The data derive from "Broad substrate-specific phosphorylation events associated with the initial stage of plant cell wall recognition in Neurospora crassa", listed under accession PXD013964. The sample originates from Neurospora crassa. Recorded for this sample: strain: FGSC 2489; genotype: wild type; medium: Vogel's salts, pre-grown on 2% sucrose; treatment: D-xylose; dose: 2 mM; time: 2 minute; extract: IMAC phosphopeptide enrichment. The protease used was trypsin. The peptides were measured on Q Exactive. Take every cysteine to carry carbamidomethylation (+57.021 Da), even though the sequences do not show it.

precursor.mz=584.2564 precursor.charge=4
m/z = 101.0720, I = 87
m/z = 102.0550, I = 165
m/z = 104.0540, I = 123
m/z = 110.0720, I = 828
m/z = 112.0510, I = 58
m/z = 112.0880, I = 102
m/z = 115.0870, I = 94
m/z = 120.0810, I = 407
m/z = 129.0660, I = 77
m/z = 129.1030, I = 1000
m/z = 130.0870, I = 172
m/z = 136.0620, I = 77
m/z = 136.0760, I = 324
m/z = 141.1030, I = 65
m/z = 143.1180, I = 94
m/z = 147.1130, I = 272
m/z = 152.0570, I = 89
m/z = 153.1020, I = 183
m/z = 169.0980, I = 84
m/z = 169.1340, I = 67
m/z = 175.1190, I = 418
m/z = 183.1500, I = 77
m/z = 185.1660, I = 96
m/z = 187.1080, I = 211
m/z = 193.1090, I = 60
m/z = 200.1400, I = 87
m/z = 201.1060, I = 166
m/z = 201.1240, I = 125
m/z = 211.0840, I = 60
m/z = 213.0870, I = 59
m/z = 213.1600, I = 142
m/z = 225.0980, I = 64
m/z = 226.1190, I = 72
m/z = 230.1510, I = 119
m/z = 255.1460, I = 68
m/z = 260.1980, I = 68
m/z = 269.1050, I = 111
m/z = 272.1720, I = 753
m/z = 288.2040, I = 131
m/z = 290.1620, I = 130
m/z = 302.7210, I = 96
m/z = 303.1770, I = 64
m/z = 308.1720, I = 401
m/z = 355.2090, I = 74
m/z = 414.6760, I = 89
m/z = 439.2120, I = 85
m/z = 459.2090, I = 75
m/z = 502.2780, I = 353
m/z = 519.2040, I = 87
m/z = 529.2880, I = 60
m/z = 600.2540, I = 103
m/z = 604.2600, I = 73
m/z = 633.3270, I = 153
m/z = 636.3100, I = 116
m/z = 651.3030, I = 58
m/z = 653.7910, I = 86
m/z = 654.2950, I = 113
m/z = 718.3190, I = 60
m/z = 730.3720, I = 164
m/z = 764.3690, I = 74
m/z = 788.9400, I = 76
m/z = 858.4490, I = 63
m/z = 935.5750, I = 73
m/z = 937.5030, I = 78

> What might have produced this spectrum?
AVHMSGAMGGGHGGVEAPMFT[Phospho]PR, 0.99

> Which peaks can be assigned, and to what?
* 175.12 = y1
* 272.17 = y2
* 600.25 = y4
* 414.68 = y6++
* 308.17 = b3
* 439.21 = b4
* 654.30 = b7
* 604.26 = b14++
* 653.79 = b15++
* 718.32 = b16++
* 255.15 = y2-NH3
* 355.21 = y3-H3PO4
* 502.28 = y4-H3PO4
* 730.37 = y6-H3PO4
* 153.10 = b2-H2O
* 290.16 = b3-H2O
* 143.12 = a2
* 101.07 = int. GA-CO
* 129.07 = int. GA
* 141.10 = int. AP-CO
* 169.10 = int. AP
* 269.11 = int. HM
* 102.06 = imm. E
* 104.05 = imm. M
* 110.07 = imm. H
* 112.09 = imm. R-NH3
* 120.08 = imm. F

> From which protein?
Uncharacterized protein (NCU00938, Q7SFA9), residues 266 to 288.

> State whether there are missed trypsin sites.
No missed cleavages.